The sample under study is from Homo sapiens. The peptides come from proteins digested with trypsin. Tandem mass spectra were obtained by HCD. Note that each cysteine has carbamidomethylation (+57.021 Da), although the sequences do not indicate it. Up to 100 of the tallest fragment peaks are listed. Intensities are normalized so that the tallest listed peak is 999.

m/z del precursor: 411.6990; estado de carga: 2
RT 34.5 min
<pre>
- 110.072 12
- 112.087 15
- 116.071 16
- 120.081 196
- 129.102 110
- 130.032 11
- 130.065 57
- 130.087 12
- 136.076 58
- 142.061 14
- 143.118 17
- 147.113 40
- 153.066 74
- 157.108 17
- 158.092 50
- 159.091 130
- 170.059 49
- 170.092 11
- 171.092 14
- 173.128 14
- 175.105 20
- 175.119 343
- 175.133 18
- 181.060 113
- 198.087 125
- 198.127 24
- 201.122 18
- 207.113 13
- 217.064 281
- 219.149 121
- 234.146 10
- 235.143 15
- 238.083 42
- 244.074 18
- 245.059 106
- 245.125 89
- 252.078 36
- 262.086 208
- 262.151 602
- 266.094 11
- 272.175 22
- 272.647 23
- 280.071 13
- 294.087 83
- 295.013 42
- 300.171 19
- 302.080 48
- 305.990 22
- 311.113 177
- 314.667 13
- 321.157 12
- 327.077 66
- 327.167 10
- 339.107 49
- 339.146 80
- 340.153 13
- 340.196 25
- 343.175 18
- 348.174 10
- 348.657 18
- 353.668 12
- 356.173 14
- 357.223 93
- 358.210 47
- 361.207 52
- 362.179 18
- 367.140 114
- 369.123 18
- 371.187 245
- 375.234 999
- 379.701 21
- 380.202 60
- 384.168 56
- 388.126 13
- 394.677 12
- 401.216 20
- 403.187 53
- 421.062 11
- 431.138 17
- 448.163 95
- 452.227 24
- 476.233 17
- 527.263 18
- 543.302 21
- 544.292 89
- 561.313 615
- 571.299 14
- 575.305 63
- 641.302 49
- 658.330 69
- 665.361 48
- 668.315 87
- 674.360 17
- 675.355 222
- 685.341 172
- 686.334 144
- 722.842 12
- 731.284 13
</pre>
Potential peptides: {"M[Oxidation]NWLSR": "99%"}
Mods: oxidation on M1 | Elemental formula: C35H55N11O10S | Calculated mass: 821.3854 Da | Matched intensity: 56% | Source protein: FHF complex subunit HOOK-interacting protein 1B (FHIP1B, Q8N612) | Residues: 4-9 | Taxon: Homo sapiens
Peak annotations: 175.119 is y1, 262.151 is y2, 375.234 is y3, 561.313 is y4, 675.355 is y5, 262.086 is b2, 448.163 is b3, 157.108 is y1-H2O, 158.092 is y1-NH3, 245.125 is y2-NH3, 357.223 is y3-H2O, 358.210 is y3-NH3, 543.302 is y4-H2O, 544.292 is y4-NH3, 272.647 is y4-NH3(2+), 658.330 is y5-NH3, 198.087 is b2-CH4SO, 244.074 is b2-H2O, 245.059 is b2-NH3, 384.168 is b3-CH4SO, 431.138 is b3-NH3, 379.701 is parent-CH4SO(2+), 403.187 is parent-NH3(2+), 173.128 is int(LS-CO), 201.122 is int(LS), 272.175 is int(WL-CO), 300.171 is int(WL), 112.087 is imm R-NH3, 159.091 is imm W